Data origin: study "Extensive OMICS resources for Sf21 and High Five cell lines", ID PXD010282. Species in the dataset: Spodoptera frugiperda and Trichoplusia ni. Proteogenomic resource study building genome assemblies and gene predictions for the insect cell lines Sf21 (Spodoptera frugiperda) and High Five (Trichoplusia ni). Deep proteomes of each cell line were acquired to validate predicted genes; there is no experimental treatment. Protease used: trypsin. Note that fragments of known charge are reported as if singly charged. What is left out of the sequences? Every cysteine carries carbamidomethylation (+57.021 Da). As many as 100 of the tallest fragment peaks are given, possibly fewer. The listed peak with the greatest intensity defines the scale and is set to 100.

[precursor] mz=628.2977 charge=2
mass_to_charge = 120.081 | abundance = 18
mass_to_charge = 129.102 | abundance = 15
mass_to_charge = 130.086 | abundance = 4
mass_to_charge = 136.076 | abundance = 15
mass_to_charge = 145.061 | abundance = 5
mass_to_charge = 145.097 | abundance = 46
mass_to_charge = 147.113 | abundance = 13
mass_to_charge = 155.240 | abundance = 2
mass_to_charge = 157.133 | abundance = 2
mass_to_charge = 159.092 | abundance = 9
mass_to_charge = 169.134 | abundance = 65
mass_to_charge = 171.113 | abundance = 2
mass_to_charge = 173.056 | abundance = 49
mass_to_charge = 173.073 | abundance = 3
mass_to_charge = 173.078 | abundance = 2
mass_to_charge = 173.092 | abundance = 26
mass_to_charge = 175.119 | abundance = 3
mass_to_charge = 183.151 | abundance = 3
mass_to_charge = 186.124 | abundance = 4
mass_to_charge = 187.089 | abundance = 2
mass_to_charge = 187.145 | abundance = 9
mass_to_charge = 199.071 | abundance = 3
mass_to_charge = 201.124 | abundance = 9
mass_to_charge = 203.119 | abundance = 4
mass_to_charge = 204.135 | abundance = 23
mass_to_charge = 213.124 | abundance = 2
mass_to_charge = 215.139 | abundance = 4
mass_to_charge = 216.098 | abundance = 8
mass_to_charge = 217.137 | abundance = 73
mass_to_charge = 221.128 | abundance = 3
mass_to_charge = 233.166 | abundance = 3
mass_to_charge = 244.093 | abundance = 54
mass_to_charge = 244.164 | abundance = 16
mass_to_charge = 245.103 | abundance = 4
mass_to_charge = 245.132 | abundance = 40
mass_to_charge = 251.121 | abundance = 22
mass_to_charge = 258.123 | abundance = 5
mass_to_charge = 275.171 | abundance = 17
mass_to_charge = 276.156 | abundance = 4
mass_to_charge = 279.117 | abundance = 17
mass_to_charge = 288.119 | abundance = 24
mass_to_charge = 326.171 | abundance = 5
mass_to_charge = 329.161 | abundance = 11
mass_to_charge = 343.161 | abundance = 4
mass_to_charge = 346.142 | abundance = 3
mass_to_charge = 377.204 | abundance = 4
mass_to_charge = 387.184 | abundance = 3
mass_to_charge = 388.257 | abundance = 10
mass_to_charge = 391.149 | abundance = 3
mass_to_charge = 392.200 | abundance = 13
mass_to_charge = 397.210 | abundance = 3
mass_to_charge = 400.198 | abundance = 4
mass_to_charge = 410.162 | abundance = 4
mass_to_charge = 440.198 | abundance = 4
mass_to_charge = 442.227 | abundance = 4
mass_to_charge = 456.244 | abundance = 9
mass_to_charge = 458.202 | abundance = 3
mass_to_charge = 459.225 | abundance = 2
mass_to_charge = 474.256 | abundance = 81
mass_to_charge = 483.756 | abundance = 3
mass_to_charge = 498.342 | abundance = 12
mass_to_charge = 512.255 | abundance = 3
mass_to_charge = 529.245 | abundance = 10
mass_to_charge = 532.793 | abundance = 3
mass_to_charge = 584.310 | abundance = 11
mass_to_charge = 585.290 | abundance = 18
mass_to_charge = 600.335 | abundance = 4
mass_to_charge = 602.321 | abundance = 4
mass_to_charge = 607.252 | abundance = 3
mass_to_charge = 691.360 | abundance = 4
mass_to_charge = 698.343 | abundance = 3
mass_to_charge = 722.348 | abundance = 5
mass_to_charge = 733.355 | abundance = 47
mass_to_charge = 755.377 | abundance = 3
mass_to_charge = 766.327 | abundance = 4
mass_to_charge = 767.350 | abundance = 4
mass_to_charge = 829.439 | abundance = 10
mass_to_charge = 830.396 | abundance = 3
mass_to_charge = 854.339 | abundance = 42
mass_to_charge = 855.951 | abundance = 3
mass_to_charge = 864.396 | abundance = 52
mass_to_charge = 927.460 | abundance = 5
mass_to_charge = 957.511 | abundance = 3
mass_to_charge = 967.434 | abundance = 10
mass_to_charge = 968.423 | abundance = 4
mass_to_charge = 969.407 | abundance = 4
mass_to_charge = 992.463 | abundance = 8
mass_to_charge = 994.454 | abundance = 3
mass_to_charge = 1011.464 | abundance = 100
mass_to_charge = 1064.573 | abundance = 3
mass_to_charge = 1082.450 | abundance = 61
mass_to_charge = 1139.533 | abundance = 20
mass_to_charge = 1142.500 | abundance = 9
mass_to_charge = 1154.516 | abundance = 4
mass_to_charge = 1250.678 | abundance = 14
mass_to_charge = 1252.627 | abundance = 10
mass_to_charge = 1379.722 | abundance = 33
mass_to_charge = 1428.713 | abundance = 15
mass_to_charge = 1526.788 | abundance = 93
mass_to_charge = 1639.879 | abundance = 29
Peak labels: y_1 (147.113); y_2 (276.156); y_3 (377.204); y_4 (474.256); y_5 (602.321); y_6 (733.355); y_7 (864.396); y_8 (1011.464); y_9 (1142.500); b_2 (245.132); b_3 (392.200); y_1-18 (129.102); y_1-17 (130.086); y_4-18 (456.244); y_5-17 (585.290); a_2 (217.137); internal MMQ (391.149); imm(F) (120.081)
Candidate: LMFMMQPTEK
Estimated probability: 99%
Modifications: none | Theoretical neutral mass: 1254.5811 Da | Mass error: -0.2 ppm | Explained intensity: 34% | Backbone bonds with an ion: 9 of 9 | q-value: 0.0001 | Protein: Transient receptor potential cation channel subfamily A member 1 isoform X1 (LOC113508425, A0A7E5X4C3) | Position in protein: 327-336 | Neutral mass: 1254.581 Da